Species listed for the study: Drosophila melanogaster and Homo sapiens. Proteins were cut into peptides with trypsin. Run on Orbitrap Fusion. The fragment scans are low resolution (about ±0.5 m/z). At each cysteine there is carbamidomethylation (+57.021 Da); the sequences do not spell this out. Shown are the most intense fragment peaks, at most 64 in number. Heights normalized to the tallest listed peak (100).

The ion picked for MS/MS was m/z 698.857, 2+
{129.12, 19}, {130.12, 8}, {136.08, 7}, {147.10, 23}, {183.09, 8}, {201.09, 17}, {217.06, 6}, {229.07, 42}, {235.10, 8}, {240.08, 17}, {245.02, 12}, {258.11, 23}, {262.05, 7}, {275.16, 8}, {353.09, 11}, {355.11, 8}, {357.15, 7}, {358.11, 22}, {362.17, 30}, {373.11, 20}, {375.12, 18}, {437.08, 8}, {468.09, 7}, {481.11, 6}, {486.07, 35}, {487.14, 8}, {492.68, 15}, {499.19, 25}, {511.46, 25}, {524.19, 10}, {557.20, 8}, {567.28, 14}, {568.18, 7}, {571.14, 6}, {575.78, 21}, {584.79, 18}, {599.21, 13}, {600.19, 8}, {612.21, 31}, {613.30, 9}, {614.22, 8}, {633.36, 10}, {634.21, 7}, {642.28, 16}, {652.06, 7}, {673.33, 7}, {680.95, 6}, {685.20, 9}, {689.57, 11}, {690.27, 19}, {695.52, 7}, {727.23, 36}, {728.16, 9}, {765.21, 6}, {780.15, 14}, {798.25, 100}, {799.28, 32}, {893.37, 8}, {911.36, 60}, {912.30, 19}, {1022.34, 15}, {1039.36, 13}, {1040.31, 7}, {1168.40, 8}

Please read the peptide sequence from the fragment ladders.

From precursor m/z 698.857 and charge 2+, the neutral mass comes to 1395.699 Da.

Reading the y ions from the C-terminus, with water plus a proton (19.018) as the start:
y1 147.10: +128.08 = K/Q
y2 275.16: +128.06 = K/Q
y3 362.17: +87.01 = S
y4 499.19: +137.02 = H
y5 612.21: +113.02 = L/I
y6 727.23: +115.02 = D
y7 798.25: +71.02 = A
y8 911.36: +113.11 = L/I
y9 1039.36: +128.00 = K/Q
y10 1168.40: +129.04 = E
Mass difference, last y ion to MH+: 228.31 = a gap that fits D + L/I, or E + V, or M + P, or N + N (order open)

From the N-terminus, the b series, with one proton (1.007) as its origin:
b2 229.07: +228.06 = a gap that fits D + L/I, or E + V, or M + P, or N + N (order open)
b3 358.11: +129.04 = E
b4 486.07: +127.96 = K/Q
b5 599.21: +113.14 = L/I

These singly charged ions give only part of the sequence: [228.06]E(K/Q)LADLHS(K/Q)(K/Q). Mass does not tell L from I, so L stands for either.

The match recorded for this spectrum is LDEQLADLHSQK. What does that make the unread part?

Gap 228.06 -> LD (228.111)
Total: 1395.699 Da calculated, 1395.699 Da from the precursor.

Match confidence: 0.99
Peaks accounted for: 798.25 y7, 911.36 y8, 229.07 b2, 727.23 y6, 486.07 b4, 799.28 y7 13C, 612.21 y5, 362.17 y3, 499.19 y4, 147.10 y1, 258.11 y2-17, 358.11 b3, 912.30 y8 13C, 584.79 y10^2, 201.09 a2, 642.28 y11^2 or a6, 1022.34 y9-17, 1039.36 y9, 599.21 b5, 689.57 parent-18^2, 613.30 y5 13C, 728.16 y6 13C, 893.37 y8-18, 487.14 b4 13C, 355.11 y6-18^2, 1168.40 y10, 275.16 y2, 652.06 b6-18, 1040.31 y9 13C, 468.09 b4-18, 481.11 y4-18, 571.14 a5